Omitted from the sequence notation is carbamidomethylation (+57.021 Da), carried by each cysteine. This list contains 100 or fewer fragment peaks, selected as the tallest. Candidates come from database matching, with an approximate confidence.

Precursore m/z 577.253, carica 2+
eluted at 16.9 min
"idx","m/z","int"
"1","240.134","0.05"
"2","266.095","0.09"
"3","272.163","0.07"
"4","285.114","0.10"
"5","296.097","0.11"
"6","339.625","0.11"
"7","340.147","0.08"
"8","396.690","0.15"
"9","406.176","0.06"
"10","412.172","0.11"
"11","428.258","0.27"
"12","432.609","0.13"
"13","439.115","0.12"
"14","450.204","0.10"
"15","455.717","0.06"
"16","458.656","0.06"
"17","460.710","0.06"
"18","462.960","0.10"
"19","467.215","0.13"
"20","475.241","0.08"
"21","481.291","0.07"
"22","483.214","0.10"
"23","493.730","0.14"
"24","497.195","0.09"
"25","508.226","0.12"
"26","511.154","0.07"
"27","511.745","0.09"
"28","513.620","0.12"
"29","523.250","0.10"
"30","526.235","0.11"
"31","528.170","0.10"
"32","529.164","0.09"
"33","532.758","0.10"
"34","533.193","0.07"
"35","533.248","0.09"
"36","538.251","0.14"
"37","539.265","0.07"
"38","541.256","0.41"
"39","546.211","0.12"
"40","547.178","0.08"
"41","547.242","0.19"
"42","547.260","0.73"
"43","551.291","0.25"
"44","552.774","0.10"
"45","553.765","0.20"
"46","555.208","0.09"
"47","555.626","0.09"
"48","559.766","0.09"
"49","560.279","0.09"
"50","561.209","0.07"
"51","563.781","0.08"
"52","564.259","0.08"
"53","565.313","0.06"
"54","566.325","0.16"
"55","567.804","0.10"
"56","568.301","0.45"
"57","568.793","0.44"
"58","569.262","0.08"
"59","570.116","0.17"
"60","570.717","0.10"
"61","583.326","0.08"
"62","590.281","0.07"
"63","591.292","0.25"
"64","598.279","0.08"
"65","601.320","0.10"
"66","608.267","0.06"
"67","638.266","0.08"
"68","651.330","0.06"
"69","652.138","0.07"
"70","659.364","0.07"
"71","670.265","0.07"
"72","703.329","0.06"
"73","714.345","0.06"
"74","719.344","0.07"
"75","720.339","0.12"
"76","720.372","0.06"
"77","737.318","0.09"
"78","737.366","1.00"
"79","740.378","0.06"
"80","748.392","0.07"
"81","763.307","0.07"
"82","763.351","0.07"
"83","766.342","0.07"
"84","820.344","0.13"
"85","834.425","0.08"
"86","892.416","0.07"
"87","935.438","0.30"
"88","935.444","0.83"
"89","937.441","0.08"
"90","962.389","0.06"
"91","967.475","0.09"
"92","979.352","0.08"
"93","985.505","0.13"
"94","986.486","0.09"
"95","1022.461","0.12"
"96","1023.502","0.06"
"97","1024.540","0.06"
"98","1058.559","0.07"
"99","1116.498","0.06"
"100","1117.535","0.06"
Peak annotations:
511.745,y9²⁺
591.292,y5
719.344,y6
935.438,y8
1022.461,y9
Potential peptides:
- MSTDQDLDTK, 90%
Molecular formula: C45H76N12O21S
Calculated mass: 1152.4969 Da
Intensity explained: 6%
Bond coverage: 4 of 9
Protein: Oxygen-dependent coproporphyrinogen-III oxidase (hemF, B8GZX1)
Residues: 1-10
Protein's organism: Caulobacter vibrioides
Order not shown by the fragments: T3-D4, D6-K10

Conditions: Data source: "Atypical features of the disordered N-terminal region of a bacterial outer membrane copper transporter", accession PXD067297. The sample was taken from Caulobacter vibrioides NA1000. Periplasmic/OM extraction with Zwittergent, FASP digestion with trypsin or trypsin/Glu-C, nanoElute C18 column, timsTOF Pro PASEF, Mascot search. Conditions of this sample: strain: NA1000; medium: PYE. Proteolytic enzyme: trypsin. The data come from timsTOF Pro.